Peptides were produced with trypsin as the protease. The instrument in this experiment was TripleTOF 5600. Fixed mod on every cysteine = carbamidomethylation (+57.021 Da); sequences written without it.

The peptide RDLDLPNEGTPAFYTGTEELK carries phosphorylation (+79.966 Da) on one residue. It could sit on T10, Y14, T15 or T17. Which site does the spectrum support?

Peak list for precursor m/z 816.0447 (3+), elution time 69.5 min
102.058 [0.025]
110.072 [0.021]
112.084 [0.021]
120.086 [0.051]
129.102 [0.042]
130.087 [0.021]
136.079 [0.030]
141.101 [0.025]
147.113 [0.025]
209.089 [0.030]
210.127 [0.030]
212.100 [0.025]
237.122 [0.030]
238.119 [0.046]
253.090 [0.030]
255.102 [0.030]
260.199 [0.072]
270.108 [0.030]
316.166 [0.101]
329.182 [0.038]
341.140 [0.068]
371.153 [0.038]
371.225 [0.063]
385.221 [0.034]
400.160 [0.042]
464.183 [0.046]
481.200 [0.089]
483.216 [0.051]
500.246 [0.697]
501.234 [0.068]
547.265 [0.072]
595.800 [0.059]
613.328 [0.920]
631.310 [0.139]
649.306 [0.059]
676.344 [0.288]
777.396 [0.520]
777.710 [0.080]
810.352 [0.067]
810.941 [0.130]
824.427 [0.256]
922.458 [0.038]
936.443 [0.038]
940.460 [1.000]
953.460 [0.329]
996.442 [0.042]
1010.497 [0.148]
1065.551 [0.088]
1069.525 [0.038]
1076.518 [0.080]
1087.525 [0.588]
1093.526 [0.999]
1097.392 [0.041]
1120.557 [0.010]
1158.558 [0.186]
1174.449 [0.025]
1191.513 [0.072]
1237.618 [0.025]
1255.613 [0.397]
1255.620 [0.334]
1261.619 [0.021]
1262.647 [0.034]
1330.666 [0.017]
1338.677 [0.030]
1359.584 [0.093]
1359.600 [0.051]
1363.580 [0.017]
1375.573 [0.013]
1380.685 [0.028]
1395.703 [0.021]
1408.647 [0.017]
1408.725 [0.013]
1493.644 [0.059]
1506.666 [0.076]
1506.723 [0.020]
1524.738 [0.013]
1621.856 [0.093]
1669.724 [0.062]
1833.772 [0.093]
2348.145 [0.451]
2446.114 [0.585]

Modified at T10: RDLDLPNEGT(+79.97)PAFYTGTEELK. T10 fits y8 at 940.460, y9 at 1087.525 and y11 at 1255.620; the alternative, Y14, fails to. Putting the modification on T10 matches y7 at 777.396, y8 at 940.460 and y9 at 1087.525; putting it on T15 does not. Judged by y7 at 777.396, y8 at 940.460 and y9 at 1087.525, the fit is to T10 and not to T17.

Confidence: firm
Marked peaks: y1-18 at 129.102 | y1-17 at 130.087 | y1 at 147.113 | y2 at 260.199 | internal PAF at 316.166 | y3-18 at 371.225 | b3 at 385.221 | b4-17 at 483.216 | b4 at 500.246 | b10-98(2+) at 547.265 | b11-98(2+) at 595.800 | b5 at 613.328 | b12-98(2+) at 631.310 | y6 at 676.344 | y7 at 777.396 | b7 at 824.427 | y8-18 at 922.458 | b8-17 at 936.443 | y8 at 940.460 | b8 at 953.460 | b9 at 1010.497 | y9-18 at 1069.525 | y9 at 1087.525 | b10-98 at 1093.526 | y10 at 1158.558 | b10 at 1191.513 | y11-18 at 1237.618 | y11 at 1255.620 | b12-98 at 1261.619 | y12-98 at 1338.677 | b12 at 1359.600 | y13-98 at 1395.703 | y13 at 1493.644 | b13 at 1506.666 | y14-98 at 1524.738 | b14 at 1669.724 | y16 at 1833.772 | precursor at 2446.114